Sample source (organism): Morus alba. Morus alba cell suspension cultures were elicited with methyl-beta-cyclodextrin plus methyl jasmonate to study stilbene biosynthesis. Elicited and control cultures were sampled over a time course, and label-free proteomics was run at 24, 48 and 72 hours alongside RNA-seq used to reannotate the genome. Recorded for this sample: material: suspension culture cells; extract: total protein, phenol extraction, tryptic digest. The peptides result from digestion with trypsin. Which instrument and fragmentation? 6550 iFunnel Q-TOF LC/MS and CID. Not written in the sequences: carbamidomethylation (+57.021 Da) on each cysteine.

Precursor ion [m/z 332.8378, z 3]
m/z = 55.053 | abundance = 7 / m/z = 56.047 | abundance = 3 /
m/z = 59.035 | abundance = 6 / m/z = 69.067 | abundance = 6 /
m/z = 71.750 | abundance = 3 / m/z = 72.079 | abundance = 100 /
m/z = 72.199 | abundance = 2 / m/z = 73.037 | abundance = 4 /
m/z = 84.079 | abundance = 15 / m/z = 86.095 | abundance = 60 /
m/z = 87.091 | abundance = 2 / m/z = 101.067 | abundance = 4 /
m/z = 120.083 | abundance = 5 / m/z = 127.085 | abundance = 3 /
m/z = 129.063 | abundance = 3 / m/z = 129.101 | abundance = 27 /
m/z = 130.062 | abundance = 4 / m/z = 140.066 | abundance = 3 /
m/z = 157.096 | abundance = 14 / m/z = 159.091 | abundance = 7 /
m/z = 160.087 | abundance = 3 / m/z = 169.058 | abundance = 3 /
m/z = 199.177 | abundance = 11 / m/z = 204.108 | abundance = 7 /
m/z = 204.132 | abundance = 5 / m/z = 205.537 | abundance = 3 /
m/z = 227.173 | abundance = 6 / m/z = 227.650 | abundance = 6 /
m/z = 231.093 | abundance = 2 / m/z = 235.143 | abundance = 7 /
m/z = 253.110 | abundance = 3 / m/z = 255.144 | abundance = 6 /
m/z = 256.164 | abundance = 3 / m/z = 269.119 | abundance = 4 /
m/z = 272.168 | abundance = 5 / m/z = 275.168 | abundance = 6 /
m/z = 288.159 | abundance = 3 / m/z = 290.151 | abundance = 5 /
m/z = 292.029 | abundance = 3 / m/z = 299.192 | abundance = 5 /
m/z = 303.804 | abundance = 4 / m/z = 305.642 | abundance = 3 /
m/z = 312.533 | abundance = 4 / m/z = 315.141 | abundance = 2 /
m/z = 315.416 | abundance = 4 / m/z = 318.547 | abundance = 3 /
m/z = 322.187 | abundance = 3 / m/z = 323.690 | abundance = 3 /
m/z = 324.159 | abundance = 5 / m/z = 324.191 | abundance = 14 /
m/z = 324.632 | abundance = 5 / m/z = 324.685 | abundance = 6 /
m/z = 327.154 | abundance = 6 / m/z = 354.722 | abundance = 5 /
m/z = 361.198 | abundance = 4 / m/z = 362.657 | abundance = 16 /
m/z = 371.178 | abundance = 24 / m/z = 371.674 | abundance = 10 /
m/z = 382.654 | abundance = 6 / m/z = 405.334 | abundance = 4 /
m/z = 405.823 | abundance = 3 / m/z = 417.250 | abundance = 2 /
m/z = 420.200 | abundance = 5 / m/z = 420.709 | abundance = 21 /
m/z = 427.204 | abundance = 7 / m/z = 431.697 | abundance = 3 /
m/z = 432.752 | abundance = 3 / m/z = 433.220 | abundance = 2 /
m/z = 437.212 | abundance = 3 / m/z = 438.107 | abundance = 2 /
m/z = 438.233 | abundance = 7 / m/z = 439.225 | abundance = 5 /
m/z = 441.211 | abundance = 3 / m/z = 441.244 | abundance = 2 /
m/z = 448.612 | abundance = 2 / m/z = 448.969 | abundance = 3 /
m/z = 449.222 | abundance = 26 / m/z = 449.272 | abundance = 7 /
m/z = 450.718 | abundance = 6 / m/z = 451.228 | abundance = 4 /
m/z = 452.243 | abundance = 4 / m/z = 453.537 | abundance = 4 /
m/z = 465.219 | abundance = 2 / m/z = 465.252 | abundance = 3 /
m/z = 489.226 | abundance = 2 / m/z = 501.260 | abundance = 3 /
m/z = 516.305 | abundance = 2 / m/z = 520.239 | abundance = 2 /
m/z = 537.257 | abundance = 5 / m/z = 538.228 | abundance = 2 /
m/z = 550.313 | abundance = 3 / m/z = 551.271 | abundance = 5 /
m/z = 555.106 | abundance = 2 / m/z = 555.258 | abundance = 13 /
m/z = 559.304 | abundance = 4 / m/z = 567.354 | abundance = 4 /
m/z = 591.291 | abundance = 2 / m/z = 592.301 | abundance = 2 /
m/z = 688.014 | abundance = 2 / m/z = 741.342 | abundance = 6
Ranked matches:
1. VGVWQHDR: very high, 99%
Modifications: none
Precursor mass error: -2.1 ppm
Bonds covered: 6 of 7
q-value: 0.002
Specificity: one end was not made by the enzyme
Order not shown by the fragments: D7-R8
Peak labels: y2 = 290.151; y3 = 427.204; y4 = 555.258; y5 = 741.342; y5++ = 371.178; y6++ = 420.709; y7++ = 449.222; b2 = 157.096; b3 = 256.164; y4-H2O = 537.257; y4-NH3 = 538.228; y5-NH3++ = 362.657; a2 = 129.101; internal VWQH = 551.271; V immonium = 72.079; W immonium = 159.091